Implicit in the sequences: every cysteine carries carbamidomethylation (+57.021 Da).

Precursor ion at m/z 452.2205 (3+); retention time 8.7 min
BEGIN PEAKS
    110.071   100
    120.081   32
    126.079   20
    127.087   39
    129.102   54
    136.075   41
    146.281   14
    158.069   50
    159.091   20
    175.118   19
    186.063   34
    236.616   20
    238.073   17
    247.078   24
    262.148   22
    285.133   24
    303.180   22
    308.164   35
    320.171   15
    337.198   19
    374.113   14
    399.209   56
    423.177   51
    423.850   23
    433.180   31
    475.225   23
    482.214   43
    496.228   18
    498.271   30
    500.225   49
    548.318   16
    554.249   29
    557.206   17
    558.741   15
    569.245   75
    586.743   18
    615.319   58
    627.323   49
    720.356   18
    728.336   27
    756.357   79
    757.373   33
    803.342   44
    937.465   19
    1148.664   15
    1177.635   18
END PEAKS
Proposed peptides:
#1 HFNTVEEVHSR: 0.99
Theoretical neutral mass: 1353.6426 Da
Mass error: -2.1 ppm
Backbone bonds with an ion: 8 of 10
From protein: Leukocyte elastase inhibitor (SERPINB1, P30740)
Position in protein: 59-69
Taxon: Homo sapiens
Precursor neutral mass: 1353.640 Da
Peptide ends: one end was not made by the enzyme
Assignments:
BEGIN PEAKS
    110.071   100 = immonium H
    120.081   32 = immonium F
    126.079   20 = unknown
    127.087   39 = unknown
    129.102   54 = unknown
    136.075   41 = unknown
    146.281   14 = unknown
    158.069   50 = unknown
    159.091   20 = unknown
    175.118   19 = y1
    186.063   34 = unknown
    236.616   20 = unknown
    238.073   17 = unknown
    247.078   24 = unknown
    262.148   22 = y2
    285.133   24 = b2
    303.180   22 = unknown
    308.164   35 = unknown
    320.171   15 = unknown
    337.198   19 = unknown
    374.113   14 = unknown
    399.209   56 = y3
    423.177   51 = unknown
    423.850   23 = unknown
    433.180   31 = unknown
    475.225   23 = unknown
    482.214   43 = b4-H2O
    496.228   18 = unknown
    498.271   30 = y4
    500.225   49 = b4
    548.318   16 = unknown
    554.249   29 = unknown
    557.206   17 = unknown
    558.741   15 = unknown
    569.245   75 = unknown
    586.743   18 = unknown
    615.319   58 = unknown
    627.323   49 = y5
    720.356   18 = unknown
    728.336   27 = b6
    756.357   79 = y6
    757.373   33 = unknown
    803.342   44 = unknown
    937.465   19 = unknown
    1148.664   15 = unknown
    1177.635   18 = unknown
END PEAKS

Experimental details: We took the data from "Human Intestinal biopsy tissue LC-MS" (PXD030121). Sample source (organism): Homo sapiens. Recorded for this sample: material: colon biopsy tissue; clinical group: severe ulcerative colitis; treatment: none (no infliximab history). Digestion: trypsin. The spectra come from Orbitrap Exploris 480, and fragmentation was by HCD.